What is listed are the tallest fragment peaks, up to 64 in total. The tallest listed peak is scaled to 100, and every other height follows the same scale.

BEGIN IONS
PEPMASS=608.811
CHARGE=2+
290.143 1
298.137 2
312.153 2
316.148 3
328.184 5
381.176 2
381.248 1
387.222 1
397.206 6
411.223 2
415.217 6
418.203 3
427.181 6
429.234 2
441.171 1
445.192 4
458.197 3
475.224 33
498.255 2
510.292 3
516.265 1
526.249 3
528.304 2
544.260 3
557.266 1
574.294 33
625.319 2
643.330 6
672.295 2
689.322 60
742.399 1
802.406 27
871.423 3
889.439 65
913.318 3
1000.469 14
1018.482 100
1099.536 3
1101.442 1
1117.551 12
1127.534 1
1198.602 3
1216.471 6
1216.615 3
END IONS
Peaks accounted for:
m/z 290.14: y2
m/z 298.14: int(VES-H2O)
m/z 316.15: int(VES)
m/z 328.18: b3
m/z 387.22: a4
m/z 397.21: b4-H2O
m/z 415.22: b4
m/z 418.20: y3
m/z 429.23: int(VESL)
m/z 445.19: int(ESLD)
m/z 458.20: y4-NH3
m/z 475.22: y4
m/z 510.29: b5-H2O
m/z 528.30: b5
m/z 557.27: y5-NH3
m/z 574.29: y5
m/z 625.32: b6-H2O
m/z 643.33: b6
m/z 672.30: y6-NH3
m/z 689.32: y6
m/z 742.40: b7
m/z 802.41: y7
m/z 871.42: y8-H2O
m/z 889.44: y8
m/z 1000.47: y9-H2O
m/z 1018.48: y9
m/z 1099.54: y10-H2O
m/z 1117.55: y10
m/z 1216.62: precursor
Rank 1: VVESLDVGQDR
Certainty: confident
Modified residues: none
Matched intensity: 91%
Backbone bonds with an ion: 9 of 10
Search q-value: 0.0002
Species: Homo sapiens
Measured neutral mass: 1215.607 Da
Order taken from the database: D10-R11

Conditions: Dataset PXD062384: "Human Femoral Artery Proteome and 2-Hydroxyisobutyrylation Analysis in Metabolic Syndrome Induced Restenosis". This one is from Homo sapiens. The proteins were cleaved with trypsin. The instrument in this experiment was timsTOF Pro. Where isotope peaks gave a fragment's charge, it was converted to its singly charged m/z.